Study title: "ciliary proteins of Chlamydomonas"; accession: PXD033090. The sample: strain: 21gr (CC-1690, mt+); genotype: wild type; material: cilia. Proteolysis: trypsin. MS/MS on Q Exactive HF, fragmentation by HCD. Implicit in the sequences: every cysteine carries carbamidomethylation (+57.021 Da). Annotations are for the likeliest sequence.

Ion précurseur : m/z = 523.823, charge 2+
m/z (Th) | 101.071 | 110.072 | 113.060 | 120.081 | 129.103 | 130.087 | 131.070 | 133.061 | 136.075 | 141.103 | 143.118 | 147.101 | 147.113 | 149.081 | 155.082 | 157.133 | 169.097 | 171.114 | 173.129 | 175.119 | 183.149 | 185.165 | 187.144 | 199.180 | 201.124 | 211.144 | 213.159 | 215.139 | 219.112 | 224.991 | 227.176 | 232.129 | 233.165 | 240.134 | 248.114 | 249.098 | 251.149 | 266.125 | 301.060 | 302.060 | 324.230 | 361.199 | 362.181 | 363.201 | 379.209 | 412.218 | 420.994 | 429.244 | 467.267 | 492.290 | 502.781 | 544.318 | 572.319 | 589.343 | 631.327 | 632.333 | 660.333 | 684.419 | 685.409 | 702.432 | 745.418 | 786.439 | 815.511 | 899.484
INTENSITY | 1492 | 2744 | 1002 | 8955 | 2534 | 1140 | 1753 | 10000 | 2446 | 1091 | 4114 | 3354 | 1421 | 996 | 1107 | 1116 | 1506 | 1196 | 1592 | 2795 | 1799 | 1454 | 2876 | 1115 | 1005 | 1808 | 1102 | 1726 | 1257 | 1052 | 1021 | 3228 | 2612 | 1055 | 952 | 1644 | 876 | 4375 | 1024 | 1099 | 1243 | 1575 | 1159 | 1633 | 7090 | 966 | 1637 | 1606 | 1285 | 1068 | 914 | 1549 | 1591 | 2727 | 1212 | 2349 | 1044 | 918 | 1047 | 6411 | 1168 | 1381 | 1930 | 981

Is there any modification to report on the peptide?
No.

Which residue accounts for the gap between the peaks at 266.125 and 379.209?
The gap comes to 113.084. The residue that fits is leucine or isoleucine (L/I), residue mass 113.084.

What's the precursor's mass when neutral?
Neutral mass = 2 × (m/z − 1.00728) = 1045.631 Da.

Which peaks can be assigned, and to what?
- a1+, 101.071
- immonium H, 110.072
- y1+, 133.061
- y2+, 232.129
- b2-H2O+, 248.114
- b2-NH3+, 249.098
- b2+, 266.125
- internal LPI, 324.230
- b3-H2O+, 361.199
- b3-NH3+, 362.181
- b3+, 379.209
- b5-NH3+, 572.319
- b5+, 589.343
- b6-H2O+, 684.419
- b6-NH3+, 685.409
- b6+, 702.432
- b7+, 815.511

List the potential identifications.
QHLPIILVN
Conf.: 99%

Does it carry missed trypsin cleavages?
It has none.

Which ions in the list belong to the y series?
y1 and y2.

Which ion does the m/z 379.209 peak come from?
m/z: 379.209 | Ion: b3+ | Description: the first 3 residues (QHL), charge 1+